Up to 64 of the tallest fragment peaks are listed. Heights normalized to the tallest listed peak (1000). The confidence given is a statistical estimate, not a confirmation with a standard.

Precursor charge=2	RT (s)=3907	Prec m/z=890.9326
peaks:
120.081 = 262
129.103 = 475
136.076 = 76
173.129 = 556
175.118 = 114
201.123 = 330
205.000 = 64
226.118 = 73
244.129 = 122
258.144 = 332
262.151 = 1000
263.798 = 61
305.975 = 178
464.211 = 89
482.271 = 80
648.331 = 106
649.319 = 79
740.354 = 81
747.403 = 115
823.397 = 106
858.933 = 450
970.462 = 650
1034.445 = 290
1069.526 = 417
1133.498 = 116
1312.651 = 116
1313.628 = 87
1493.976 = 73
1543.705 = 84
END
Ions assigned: 175.12 (y1 +R), 262.15 (y2 +S), 464.21 (y4 +SD), 740.35 (y6 +YL), 1034.45 (y8 +FM(+15.99)), 201.12 (b2 +SL), 258.14 (b3 +G), 648.33 (b6 +FDK), 747.40 (b7 +V), 823.40 (y7-64), 970.46 (y8-64), 1069.53 (y9-64), 1312.65 (y11-64), 173.13 (a2), 858.93 (prec-64^2+), 244.13 (internal DK), 120.08 (imm(F)), 136.08 (imm(Y))
Peptide call: SLGFDKVFM(+15.99)YLSDSR
Certainty: high, 99%
Calculated monoisotopic mass: 1779.8502 Da
Precursor mass error: +0.3 ppm
Intensity explained: 79%
Protein's organism: Homo sapiens
Residues the ladder does not order: S1-L2, F4-K6, F8-M9, Y10-L11, S12-D13

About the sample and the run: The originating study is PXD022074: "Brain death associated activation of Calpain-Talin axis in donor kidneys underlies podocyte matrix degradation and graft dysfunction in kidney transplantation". The specimen is from Homo sapiens. Sample details: run type: fraction series; material: kidney cortex biopsy, pooled; fraction: gel slice 08. The protein sample was treated with trypsin for digestion. The data come from Q Exactive HF.